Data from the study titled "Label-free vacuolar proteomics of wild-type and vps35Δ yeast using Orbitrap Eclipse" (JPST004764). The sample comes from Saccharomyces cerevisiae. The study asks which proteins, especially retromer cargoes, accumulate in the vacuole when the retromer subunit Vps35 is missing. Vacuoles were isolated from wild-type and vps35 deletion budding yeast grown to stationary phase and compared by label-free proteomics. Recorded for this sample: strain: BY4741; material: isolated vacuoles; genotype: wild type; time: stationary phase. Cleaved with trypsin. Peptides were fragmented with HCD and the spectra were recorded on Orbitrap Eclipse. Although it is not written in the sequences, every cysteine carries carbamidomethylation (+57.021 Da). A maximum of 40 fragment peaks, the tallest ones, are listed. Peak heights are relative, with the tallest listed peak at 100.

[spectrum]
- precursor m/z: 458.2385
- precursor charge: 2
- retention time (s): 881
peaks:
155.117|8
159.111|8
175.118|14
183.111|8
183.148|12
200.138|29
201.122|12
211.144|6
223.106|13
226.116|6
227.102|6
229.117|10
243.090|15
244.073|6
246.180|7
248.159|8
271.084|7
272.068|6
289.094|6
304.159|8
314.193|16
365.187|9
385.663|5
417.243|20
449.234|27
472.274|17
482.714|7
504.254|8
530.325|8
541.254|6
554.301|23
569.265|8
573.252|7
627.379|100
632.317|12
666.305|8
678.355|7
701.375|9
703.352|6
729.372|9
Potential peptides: {"QCPIIER": "99%"}
Modifications: only the fixed ones
Formula: C38H66N12O12S
Monoisotopic mass: 914.4644 Da
Precursor error: -2.1 ppm
Cleavages seen: 5 of 6
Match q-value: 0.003
Protein's organism: Saccharomyces cerevisiae
Stretches of unproven order: Q1-C2
Ions assigned:
ion	m/z
y5+	627.379
p-H2O++	449.234
y3+	417.243
y5++	314.193
y1+	175.118
internal PI-CO	183.148
y4+	530.325
y2+	304.159
b2-H2O+	271.084
b2-NH3+	272.068
internal PI	211.144
b2+	289.094